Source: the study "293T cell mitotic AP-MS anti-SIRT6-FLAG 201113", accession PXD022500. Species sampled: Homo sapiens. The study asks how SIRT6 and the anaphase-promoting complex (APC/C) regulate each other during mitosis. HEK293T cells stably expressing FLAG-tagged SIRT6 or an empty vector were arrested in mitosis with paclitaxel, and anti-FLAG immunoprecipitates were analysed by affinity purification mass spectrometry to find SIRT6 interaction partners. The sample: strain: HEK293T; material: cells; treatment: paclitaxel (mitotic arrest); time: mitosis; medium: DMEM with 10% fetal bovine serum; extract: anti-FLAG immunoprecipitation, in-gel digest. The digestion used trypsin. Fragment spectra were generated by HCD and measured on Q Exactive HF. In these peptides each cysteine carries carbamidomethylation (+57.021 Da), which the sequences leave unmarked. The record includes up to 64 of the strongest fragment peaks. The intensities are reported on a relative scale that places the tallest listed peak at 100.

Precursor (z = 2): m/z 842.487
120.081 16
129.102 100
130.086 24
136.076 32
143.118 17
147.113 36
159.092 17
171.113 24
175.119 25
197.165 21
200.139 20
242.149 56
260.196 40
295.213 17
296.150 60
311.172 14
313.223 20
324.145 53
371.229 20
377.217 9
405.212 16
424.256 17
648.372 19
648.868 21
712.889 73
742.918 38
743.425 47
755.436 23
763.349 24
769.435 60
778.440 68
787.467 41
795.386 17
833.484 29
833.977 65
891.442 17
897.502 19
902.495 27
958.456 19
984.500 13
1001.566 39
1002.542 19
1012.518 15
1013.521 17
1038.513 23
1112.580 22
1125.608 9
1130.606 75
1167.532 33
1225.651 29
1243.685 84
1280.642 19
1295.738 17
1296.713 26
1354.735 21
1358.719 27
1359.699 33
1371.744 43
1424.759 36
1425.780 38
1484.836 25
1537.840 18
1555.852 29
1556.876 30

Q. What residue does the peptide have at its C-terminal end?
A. Lysine (K).

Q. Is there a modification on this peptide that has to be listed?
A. No, none.

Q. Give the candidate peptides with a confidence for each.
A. KALQLEVDRLEELK
Confidence: very high
Lower-ranked matches: -

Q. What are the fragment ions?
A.
y1-H2O	129.102
y10	1243.685
y9	1130.606
b12^2+	712.889
y13^2+	778.440
parent-NH3^2+	833.977
b13^2+	769.435
internal LQ	242.149
y12^2+ M+1	743.425
y11	1371.744
y6	787.467
y2	260.196
y8	1001.566
y12^2+	742.918
b12	1424.759
y1	147.113
parent-H2O^2+	833.484
y13	1555.852
y7	902.495
y12	1484.836
y1-NH3	130.086
y9-H2O	1112.580
b11^2+ M+1	648.868
y11-NH3	1354.735
b3	313.223
y3-H2O	371.229
b2	200.139
b8	897.502
b11^2+	648.372
b13	1537.840
b3-H2O	295.213
b4-NH3	424.256
b11	1295.738